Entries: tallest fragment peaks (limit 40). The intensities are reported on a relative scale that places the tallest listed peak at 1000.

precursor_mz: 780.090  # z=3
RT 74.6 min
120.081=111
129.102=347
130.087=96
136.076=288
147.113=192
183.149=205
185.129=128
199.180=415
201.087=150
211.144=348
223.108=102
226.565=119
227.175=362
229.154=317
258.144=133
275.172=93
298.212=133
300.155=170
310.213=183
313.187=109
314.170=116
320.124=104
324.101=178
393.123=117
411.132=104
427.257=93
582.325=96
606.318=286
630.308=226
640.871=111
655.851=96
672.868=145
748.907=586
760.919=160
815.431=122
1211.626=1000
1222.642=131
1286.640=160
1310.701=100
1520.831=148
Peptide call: ILAEVYEPIVPGLEGKPGEAEK
How sure: 90%
Also possible: none
Modified residues: none
Calculated mass: 2337.2468 Da
Intensity explained: 69%
Bond coverage: 9 of 21
Observed mass: 2337.248 Da
Cleavage: one end was not made by the enzyme
Annotated peaks: y1 (147.113), y6 (630.308), y8 (815.431), y12 (1211.626), y12++ (606.318), y13 (1310.701), y13++ (655.851), y15 (1520.831), y15++ (760.919), b2 (227.175), b3 (298.212), b4 (427.257), y1-H2O (129.102), y1-NH3 (130.087), y2-H2O (258.144), a2 (199.180), internal PI-CO (183.149), internal LA (185.129), internal AE (201.087), internal PI (211.144), internal AEV (300.155), internal PIV (310.213), internal LAE (314.170), internal PGLEGK (582.325), Imm-Y (136.076)

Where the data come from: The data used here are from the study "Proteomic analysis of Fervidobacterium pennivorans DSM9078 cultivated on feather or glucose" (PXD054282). Organism(s): Fervidobacterium pennivorans DSM 9078. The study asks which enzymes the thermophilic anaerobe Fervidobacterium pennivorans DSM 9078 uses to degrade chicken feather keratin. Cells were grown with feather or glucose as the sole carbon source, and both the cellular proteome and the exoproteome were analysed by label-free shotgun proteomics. Recorded for this sample: strain: DSM 9078; genome: CP003260. For digestion, trypsin was used. Instrument for these spectra: Orbitrap Exploris 480.